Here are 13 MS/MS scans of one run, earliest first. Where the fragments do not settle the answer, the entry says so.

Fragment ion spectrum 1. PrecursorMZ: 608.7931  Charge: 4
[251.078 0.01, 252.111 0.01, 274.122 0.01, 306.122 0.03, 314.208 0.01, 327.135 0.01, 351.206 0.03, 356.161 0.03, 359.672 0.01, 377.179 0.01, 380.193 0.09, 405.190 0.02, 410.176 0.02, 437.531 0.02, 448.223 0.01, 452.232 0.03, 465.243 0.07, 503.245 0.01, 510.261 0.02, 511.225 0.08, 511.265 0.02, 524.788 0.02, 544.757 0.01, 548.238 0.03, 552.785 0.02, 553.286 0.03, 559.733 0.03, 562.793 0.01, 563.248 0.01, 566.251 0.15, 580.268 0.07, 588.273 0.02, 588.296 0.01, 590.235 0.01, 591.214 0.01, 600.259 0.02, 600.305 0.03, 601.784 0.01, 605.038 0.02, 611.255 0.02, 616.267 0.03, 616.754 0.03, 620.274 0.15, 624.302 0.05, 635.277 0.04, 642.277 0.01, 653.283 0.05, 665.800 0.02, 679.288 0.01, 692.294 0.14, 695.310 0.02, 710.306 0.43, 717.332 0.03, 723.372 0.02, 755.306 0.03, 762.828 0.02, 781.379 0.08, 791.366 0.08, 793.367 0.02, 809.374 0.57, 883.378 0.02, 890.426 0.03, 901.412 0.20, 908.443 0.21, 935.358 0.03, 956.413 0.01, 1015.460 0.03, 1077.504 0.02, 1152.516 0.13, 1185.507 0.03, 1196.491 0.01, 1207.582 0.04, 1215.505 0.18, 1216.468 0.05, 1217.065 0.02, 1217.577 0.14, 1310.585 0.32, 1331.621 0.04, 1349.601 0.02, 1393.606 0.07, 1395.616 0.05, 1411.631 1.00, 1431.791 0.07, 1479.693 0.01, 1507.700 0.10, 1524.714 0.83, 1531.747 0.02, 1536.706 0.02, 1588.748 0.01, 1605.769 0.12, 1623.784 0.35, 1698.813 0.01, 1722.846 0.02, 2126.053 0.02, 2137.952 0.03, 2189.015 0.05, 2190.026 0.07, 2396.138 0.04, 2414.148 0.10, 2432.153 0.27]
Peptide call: ELHADSGVVLTASHNPSHDNGFK 99%
Explained intensity: 77% | Cleavages seen: 17 of 22 | Order taken from the database: E1-L2, A4-D5, P16-S17, G21-K23
Interpreted peaks:
* 351.206 = y3
* 465.243 = y4
* 580.268 = y5
* 717.332 = y6
* 901.412 = y8
* 1015.460 = y9
* 1152.516 = y10
* 620.274 = y11(2+)
* 1310.585 = y12
* 437.531 = y12(3+)
* 1411.631 = y13
* 1524.714 = y14
* 1623.784 = y15
* 1722.846 = y16
* 890.426 = y17(2+)
* 2190.026 = y21
* 380.193 = b3
* 566.251 = b5
* 653.283 = b6
* 710.306 = b7
* 809.374 = b8
* 405.190 = b8(2+)
* 908.443 = b9
* 511.265 = b10(2+)
* 1531.747 = b15
* 448.223 = y4-NH3
* 563.248 = y5-NH3
* 1393.606 = y13-H2O
* 1507.700 = y14-NH3
* 1605.769 = y15-H2O
* 548.238 = b5-H2O
* 635.277 = b6-H2O
* 692.294 = b7-H2O
* 791.366 = b8-H2O
* 552.785 = b11-H2O(2+)
* 588.296 = b12-H2O(2+)
* 1698.813 = b17-NH3
* 781.379 = a8
* 2432.153 = p
* 314.208 = int. VLT
* 410.176 = int. ASHN

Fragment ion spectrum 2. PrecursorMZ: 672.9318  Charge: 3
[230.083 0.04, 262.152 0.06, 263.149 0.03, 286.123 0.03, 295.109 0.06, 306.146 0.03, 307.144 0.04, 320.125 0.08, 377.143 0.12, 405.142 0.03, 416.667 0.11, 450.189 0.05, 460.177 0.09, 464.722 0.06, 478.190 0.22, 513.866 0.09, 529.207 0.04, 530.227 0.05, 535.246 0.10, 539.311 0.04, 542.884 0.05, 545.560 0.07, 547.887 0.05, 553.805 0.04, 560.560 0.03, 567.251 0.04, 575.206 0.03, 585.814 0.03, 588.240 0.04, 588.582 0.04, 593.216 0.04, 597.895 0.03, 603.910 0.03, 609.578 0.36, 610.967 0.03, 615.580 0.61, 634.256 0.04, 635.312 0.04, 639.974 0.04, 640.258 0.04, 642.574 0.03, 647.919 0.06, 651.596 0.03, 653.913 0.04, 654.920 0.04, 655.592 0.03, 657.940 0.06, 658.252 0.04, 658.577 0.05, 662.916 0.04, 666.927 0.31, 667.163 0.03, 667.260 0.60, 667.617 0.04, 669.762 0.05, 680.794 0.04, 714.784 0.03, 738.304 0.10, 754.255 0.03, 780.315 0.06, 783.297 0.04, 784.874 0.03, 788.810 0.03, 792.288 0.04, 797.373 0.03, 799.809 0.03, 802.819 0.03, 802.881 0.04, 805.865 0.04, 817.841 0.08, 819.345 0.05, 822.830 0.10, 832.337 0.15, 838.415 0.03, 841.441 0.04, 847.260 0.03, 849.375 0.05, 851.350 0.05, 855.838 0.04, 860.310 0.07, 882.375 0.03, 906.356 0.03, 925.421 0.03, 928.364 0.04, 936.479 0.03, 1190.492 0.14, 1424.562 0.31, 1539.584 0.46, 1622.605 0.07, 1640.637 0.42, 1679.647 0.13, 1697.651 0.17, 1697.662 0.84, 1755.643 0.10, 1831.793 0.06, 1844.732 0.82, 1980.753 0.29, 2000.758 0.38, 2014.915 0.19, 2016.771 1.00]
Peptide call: GDFGTDSM(+15.99)MNIC(+57.02)HASDSR 90%; else GDFGTDSMM(+15.99)NIC(+57.02)HASDSR 10%
The peaks do not settle the modification site.
Explained intensity: 62% | Cleavages seen: 11 of 17 | Order taken from the database: G1-D2, S7-M8, N10-I11, C12-H13, A14-S15, S17-R18
Interpreted peaks for the first candidate:
* 262.152 = y2
* 535.246 = y5
* 832.337 = y7
* 416.667 = y7(2+)
* 530.227 = y9(2+)
* 1190.492 = y10
* 1424.562 = y12
* 1539.584 = y13
* 1697.662 = y15
* 1844.732 = y16
* 615.580 = y16(3+)
* 320.125 = b3
* 377.143 = b4
* 478.190 = b5
* 593.216 = b6
* 1640.637 = b15
* 1755.643 = b16
* 1679.647 = y15-H2O
* 460.177 = b5-H2O
* 575.206 = b6-H2O
* 1622.605 = b15-H2O
* 651.596 = p-CH4SO(3+)
* 666.927 = p-H2O(3+)
* 667.260 = p-NH3(3+)
* 2016.771 = p
* 306.146 = int. FGT

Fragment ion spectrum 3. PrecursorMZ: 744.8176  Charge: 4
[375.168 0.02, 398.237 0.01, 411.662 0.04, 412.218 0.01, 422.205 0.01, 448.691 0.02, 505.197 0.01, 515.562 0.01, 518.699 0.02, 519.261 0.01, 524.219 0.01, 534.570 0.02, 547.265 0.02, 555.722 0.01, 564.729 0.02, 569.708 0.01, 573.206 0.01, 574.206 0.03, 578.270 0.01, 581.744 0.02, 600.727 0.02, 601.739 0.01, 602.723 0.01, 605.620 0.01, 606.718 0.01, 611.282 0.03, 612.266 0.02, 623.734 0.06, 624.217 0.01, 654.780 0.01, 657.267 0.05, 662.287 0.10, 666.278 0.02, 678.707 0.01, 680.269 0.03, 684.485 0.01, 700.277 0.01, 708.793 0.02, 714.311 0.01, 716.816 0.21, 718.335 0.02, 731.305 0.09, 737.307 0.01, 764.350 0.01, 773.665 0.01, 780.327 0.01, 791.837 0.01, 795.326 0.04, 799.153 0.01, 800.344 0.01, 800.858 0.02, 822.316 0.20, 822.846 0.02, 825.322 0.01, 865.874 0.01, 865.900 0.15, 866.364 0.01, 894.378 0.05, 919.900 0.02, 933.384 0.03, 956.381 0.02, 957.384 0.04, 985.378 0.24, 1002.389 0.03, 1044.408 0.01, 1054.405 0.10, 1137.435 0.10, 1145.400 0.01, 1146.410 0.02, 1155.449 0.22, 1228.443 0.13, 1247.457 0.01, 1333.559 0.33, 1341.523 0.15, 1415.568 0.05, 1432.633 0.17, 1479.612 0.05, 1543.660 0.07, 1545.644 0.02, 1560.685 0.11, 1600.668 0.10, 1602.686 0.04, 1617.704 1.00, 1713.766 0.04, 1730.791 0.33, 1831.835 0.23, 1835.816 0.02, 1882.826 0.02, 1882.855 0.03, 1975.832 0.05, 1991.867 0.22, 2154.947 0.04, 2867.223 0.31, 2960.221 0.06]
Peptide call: RFNEDC(+57.02)YC(+57.02)TIGQVGNTQHMNEMSGK 99%
Explained intensity: 70% | Cleavages seen: 14 of 24 | Order taken from the database: R1-E4, G14-N15, T16-Q17, H18-E21, M22-G24
Interpreted peaks:
* 422.205 = y4
* 933.384 = y8
* 581.744 = y10(2+)
* 1333.559 = y12
* 1432.633 = y13
* 716.816 = y13(2+)
* 1560.685 = y14
* 1617.704 = y15
* 1730.791 = y16
* 865.900 = y16(2+)
* 1831.835 = y17
* 611.282 = y17(3+)
* 1991.867 = y18
* 2154.947 = y19
* 547.265 = b4
* 662.287 = b5
* 822.316 = b6
* 411.662 = b6(2+)
* 985.378 = b7
* 1145.400 = b8
* 573.206 = b8(2+)
* 623.734 = b9(2+)
* 680.269 = b10(2+)
* 708.793 = b11(2+)
* 1415.568 = b24(2+)
* 1044.408 = y9-NH3
* 1543.660 = y14-NH3
* 1600.668 = y15-NH3
* 800.344 = y15-H2O(2+)
* 1713.766 = y16-NH3
* 1228.443 = b9-H2O
* 1341.523 = b10-H2O
* 700.277 = b11-NH3(2+)
* 957.384 = a7
* 375.168 = int. C(+57.02)TI
* 398.237 = int. IGQV

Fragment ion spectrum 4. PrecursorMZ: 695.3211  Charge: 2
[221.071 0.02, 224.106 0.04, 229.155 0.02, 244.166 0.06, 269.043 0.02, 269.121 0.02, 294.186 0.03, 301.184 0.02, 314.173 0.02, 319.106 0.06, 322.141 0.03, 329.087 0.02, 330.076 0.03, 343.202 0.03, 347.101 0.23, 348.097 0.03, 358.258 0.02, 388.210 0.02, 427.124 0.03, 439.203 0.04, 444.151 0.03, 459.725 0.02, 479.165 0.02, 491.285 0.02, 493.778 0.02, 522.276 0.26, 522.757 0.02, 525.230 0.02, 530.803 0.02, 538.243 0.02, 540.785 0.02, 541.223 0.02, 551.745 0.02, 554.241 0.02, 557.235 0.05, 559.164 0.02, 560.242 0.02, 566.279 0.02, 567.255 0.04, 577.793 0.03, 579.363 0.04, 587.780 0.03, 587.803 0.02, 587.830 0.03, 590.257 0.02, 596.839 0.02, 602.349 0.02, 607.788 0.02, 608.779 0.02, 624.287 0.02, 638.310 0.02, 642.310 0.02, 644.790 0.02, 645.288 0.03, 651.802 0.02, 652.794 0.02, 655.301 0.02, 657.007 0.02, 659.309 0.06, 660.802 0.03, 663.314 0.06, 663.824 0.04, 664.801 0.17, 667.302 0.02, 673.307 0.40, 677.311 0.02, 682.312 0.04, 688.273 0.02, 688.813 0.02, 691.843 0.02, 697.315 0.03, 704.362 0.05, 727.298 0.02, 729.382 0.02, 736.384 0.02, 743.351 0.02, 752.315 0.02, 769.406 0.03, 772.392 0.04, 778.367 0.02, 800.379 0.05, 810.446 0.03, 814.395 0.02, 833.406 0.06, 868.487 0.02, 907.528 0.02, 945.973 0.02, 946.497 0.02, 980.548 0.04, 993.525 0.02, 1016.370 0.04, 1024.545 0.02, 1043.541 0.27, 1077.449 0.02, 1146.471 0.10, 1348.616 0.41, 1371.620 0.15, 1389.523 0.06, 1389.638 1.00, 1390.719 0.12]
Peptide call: C(+57.02)GEPLEM(+15.99)EALPK 90%
Explained intensity: 41% | Cleavages seen: 5 of 11 | Order taken from the database: C1-E3, M7-L10, P11-K12
Interpreted peaks:
* 244.166 = y2
* 704.362 = y6
* 833.406 = y7
* 946.497 = y8
* 1043.541 = y9
* 522.276 = y9(2+)
* 347.101 = b3
* 444.151 = b4
* 557.235 = b5
* 1146.471 = b10
* 769.406 = y7-CH4SO
* 577.793 = y10-H2O(2+)
* 329.087 = b3-H2O
* 319.106 = a3
* 1389.638 = p
* 314.173 = int. EAL

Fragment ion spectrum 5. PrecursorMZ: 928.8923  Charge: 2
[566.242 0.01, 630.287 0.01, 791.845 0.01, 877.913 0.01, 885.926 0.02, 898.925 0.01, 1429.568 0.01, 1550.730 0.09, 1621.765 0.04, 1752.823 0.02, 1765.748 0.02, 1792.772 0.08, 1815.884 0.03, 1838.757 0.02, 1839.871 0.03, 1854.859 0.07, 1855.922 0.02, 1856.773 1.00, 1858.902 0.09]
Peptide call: M(+15.99)QFTHEIEQMC(+57.02)C(+57.02)VK 45%; else MQFTHEIEQM(+15.99)C(+57.02)C(+57.02)VK 15%
The peaks do not settle the modification site.
Interpreted peaks for the first candidate:
* 566.242 = y4
* 1856.773 = p

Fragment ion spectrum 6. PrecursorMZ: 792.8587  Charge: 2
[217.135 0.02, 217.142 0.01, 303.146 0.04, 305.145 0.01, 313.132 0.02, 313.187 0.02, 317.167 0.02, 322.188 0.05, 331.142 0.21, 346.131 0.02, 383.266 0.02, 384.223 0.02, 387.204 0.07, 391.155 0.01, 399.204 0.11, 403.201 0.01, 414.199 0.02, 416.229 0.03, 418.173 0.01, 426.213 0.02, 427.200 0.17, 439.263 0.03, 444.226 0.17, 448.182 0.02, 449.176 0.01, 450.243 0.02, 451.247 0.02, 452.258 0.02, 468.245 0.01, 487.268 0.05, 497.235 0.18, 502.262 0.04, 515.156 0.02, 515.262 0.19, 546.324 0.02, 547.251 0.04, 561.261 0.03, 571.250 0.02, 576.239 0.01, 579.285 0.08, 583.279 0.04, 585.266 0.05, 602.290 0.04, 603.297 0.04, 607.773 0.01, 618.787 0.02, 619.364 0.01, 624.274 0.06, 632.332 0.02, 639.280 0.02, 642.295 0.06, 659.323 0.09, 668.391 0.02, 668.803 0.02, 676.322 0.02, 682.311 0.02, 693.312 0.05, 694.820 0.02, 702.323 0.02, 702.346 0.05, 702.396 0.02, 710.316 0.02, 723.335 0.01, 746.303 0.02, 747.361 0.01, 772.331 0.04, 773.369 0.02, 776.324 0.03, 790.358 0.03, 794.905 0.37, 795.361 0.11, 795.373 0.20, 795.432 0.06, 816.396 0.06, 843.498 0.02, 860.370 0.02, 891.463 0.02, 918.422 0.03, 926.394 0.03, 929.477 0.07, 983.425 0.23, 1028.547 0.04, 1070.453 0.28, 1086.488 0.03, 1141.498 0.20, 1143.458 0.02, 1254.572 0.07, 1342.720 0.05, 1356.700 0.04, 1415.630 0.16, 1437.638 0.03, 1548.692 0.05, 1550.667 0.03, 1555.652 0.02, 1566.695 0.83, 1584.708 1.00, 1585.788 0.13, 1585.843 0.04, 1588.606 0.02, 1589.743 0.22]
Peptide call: QAMLASGMSEEQFR 99%
Explained intensity: 47% | Cleavages seen: 10 of 13 | Order taken from the database: Q1-A2, S9-E10, F13-R14
Interpreted peaks:
* 322.188 = y2
* 450.243 = y3
* 579.285 = y4
* 795.361 = y6
* 926.394 = y7
* 983.425 = y8
* 1070.453 = y9
* 1141.498 = y10
* 571.250 = y10(2+)
* 1254.572 = y11
* 693.312 = y12(2+)
* 331.142 = b3
* 444.226 = b4
* 515.262 = b5
* 602.290 = b6
* 659.323 = b7
* 790.358 = b8
* 618.787 = y11-H2O(2+)
* 313.132 = b3-H2O
* 426.213 = b4-H2O
* 427.200 = b4-NH3
* 585.266 = b6-NH3
* 642.295 = b7-NH3
* 860.370 = b9-NH3
* 303.146 = a3
* 416.229 = a4
* 487.268 = a5
* 1584.708 = p
* 387.204 = int. AMLA
* 403.201 = int. MLAS

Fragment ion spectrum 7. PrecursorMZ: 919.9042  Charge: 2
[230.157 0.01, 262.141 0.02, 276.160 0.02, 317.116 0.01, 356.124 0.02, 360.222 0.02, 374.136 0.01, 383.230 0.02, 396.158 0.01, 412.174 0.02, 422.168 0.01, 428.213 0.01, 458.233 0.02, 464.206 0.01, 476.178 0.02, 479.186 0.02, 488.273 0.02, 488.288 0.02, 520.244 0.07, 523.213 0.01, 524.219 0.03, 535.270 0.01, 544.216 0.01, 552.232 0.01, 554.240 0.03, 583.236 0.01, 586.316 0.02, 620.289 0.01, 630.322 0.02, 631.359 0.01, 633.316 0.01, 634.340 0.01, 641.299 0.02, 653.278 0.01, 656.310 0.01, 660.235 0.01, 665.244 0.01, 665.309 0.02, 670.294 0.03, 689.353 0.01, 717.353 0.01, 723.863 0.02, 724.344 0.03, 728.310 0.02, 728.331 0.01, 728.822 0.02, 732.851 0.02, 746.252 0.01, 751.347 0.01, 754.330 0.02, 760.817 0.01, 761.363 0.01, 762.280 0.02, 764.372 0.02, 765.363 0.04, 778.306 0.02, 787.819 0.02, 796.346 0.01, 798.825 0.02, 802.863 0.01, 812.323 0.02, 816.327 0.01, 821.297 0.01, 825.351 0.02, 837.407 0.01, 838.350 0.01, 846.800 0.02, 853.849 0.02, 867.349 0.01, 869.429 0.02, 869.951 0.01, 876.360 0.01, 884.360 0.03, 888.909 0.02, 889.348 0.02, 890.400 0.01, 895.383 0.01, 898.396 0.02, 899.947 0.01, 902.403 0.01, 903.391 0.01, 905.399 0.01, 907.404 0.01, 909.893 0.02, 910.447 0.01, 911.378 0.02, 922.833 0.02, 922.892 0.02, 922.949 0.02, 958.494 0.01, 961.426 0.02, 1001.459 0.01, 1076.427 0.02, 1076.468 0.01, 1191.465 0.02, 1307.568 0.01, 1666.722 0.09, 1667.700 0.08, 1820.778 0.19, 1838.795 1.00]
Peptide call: ATPDFHYQDPFPM(+15.99)EK 90%
Explained intensity: 43% | Cleavages seen: 5 of 14 | Order taken from the database: A1-T2, P3-F5, H6-D9, P10-F11, P12-M13, E14-K15
Interpreted peaks:
* 276.160 = y2
* 520.244 = y4
* 764.372 = y6
* 1307.568 = y10
* 1666.722 = y13
* 825.351 = y13-NH3(2+)
* 838.350 = b14-NH3(2+)
* 911.378 = p-NH3(2+)
* 1838.795 = p
Further peaks fit a co-eluting peptide: YMTWATQNDQLQNVK [z=2] - y3 360.222, b3 396.158, b5 653.278, y8 958.494

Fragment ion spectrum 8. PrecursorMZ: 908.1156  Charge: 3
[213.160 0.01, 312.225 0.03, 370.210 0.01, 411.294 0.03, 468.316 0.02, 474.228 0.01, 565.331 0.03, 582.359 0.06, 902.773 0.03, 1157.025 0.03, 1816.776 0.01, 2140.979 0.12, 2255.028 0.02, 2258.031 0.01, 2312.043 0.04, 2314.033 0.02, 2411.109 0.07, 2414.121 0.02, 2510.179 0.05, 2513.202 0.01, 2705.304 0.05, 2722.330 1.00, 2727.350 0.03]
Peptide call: VLVVGNPC(+57.02)NTNALIAM(+15.99)HNASGVPSDR 60%
Interpreted peaks:
* 474.228 = y4
* 2140.979 = y20
* 2255.028 = y21
* 2312.043 = y22
* 2411.109 = y23
* 2510.179 = y24
* 213.160 = b2
* 312.225 = b3
* 411.294 = b4
* 468.316 = b5
* 582.359 = b6
* 565.331 = b6-NH3
* 2722.330 = p
* 370.210 = int. VVGN

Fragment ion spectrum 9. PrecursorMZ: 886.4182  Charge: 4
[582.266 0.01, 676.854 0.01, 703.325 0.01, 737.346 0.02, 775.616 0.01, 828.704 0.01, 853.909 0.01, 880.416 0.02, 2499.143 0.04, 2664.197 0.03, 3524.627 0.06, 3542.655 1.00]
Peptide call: MALEHAGMKPEDIDYVNTHGTSTPLGDIC(+57.02)EIK 60%
Interpreted peaks:
* 582.266 = b5
* 737.346 = b20(3+)
* 2499.143 = b23
* 703.325 = b13-H2O(2+)
* 3542.655 = p

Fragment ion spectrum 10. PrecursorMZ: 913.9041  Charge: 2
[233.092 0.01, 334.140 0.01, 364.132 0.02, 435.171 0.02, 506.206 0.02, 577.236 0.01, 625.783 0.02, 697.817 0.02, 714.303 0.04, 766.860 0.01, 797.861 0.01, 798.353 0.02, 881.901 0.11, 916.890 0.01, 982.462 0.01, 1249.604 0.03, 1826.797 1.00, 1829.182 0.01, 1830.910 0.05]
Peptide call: TMMAAAHMDEIGFM(+15.99)VR 85%
Explained intensity: 88% | Cleavages seen: 7 of 15 | Order taken from the database: T1-M2, D9-R16
Interpreted peaks:
* 982.462 = y8
* 625.783 = y10(2+)
* 797.861 = y14(2+)
* 233.092 = b2
* 364.132 = b3
* 435.171 = b4
* 506.206 = b5
* 577.236 = b6
* 714.303 = b7
* 881.901 = p-CH4SO(2+)
* 1826.797 = p

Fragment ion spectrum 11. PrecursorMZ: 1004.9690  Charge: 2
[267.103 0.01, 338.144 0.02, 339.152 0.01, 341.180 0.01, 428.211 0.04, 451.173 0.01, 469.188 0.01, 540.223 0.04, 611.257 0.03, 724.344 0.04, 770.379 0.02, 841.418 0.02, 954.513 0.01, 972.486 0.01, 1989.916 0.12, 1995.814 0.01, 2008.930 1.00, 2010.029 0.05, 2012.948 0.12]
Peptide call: EHAMAAIC(+57.02)NGIAYDGLFR 90%
Explained intensity: 75% | Cleavages seen: 8 of 17 | Order taken from the database: E1-A3, C8-G10, Y13-R18
Interpreted peaks:
* 770.379 = y6
* 841.418 = y7
* 954.513 = y8
* 338.144 = b3
* 469.188 = b4
* 540.223 = b5
* 611.257 = b6
* 724.344 = b7
* 451.173 = b4-H2O
* 2008.930 = p

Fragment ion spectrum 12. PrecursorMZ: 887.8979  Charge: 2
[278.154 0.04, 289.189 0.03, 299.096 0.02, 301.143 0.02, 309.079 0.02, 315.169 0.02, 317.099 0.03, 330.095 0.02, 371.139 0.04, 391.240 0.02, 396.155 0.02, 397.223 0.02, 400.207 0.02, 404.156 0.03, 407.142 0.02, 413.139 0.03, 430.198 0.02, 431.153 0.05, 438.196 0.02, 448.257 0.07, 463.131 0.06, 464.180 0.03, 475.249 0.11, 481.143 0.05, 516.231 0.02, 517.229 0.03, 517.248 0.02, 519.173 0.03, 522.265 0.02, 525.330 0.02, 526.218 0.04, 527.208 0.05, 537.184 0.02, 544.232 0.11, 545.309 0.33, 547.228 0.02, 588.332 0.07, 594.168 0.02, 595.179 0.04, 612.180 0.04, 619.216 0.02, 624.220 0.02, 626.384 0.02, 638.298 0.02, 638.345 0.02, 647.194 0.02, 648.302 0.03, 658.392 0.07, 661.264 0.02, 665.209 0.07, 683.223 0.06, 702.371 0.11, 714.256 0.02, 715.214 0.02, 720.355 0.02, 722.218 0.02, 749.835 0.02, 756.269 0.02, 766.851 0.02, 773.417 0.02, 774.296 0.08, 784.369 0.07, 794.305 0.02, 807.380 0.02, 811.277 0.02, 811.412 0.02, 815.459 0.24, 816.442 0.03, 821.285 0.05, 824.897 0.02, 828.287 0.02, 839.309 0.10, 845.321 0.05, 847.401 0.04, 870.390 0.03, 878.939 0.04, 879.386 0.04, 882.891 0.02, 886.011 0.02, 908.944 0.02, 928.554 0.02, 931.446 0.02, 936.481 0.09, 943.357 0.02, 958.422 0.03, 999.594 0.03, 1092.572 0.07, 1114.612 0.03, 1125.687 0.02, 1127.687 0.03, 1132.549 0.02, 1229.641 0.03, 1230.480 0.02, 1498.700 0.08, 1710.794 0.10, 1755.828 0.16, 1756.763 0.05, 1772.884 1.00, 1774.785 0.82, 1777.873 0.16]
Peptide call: EM(+15.99)GM(+15.99)MAGVYDIPGIMK 98%
Explained intensity: 36% | Cleavages seen: 11 of 15 | Order taken from the database: E1-M2, G3-M4, G7-V8, M15-K16
Interpreted peaks:
* 278.154 = y2
* 391.240 = y3
* 448.257 = y4
* 545.309 = y5
* 658.392 = y6
* 773.417 = y7
* 936.481 = y8
* 1092.572 = y10
* 1498.700 = y14
* 481.143 = b4
* 612.180 = b5
* 683.223 = b6
* 839.309 = b8
* 1230.480 = b11
* 463.131 = b4-H2O
* 594.168 = b5-H2O
* 619.216 = b6-CH4SO
* 665.209 = b6-H2O
* 722.218 = b7-H2O
* 821.285 = b8-H2O
* 879.386 = p-NH3(2+)
* 1774.785 = p
* 407.142 = int. GM(+15.99)MA
Further peaks fit a co-eluting peptide: NSDNIDDAILNIGEAAK [z=2] - b4 431.153, y5 475.249, b5 544.232, y6 588.332, y7 702.371, y8 815.459, b8 845.321, y11 1114.612, y12 1229.641

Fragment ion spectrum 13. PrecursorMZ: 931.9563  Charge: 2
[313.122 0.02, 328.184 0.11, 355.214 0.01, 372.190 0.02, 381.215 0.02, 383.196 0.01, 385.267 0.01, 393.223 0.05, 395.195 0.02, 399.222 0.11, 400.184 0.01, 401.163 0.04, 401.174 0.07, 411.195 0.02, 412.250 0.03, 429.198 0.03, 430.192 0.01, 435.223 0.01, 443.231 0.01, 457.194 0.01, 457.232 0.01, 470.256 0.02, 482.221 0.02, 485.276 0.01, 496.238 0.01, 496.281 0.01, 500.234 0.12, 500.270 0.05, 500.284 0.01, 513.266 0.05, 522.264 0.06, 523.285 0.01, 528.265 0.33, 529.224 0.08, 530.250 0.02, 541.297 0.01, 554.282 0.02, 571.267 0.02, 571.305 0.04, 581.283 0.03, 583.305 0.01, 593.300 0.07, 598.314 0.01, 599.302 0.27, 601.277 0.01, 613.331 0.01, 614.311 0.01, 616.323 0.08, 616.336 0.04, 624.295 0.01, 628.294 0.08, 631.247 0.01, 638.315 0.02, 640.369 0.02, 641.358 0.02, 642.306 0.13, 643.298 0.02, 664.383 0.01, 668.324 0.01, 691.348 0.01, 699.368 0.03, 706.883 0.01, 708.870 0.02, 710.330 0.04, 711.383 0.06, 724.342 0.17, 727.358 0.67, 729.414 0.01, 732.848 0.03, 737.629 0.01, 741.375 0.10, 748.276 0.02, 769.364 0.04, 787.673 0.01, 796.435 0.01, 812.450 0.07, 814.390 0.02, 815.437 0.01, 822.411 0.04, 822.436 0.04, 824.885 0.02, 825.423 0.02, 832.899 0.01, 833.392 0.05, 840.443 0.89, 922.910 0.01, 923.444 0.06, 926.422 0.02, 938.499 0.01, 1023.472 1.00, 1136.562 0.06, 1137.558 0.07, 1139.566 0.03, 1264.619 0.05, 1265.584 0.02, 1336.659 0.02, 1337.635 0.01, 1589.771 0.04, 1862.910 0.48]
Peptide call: VVEAEAQIPMAMAEAFR 99%
Explained intensity: 74% | Cleavages seen: 12 of 16 | Order taken from the database: M10-A11, A15-R17
Interpreted peaks:
* 393.223 = y3
* 522.264 = y4
* 593.300 = y5
* 724.342 = y6
* 926.422 = y8
* 1023.472 = y9
* 1136.562 = y10
* 1264.619 = y11
* 668.324 = y12(2+)
* 732.848 = y13(2+)
* 832.899 = y15(2+)
* 328.184 = b3
* 399.222 = b4
* 528.265 = b5
* 599.302 = b6
* 727.358 = b7
* 840.443 = b8
* 1139.566 = b11
* 624.295 = y11-NH3(2+)
* 381.215 = b4-H2O
* 581.283 = b6-H2O
* 710.330 = b7-NH3
* 822.436 = b8-H2O
* 500.270 = a5
* 571.305 = a6
* 699.368 = a7
* 812.450 = a8
* 923.444 = p-NH3(2+)
* 1862.910 = p
* 400.184 = int. AEAQ
* 401.163 = int. EAEA
* 429.198 = int. VEAE
* 1137.558 = y10 isotope

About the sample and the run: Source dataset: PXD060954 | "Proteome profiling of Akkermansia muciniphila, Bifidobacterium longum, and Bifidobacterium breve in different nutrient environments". The analysed material came from Akkermansia muciniphila ATCC BAA-835. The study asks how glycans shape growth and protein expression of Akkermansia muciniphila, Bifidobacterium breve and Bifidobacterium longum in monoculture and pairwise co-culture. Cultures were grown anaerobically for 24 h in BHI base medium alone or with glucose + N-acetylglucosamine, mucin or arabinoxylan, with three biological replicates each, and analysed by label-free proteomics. Enzymatic digestion was performed using trypsin. Spectra were acquired on timsTOF Pro.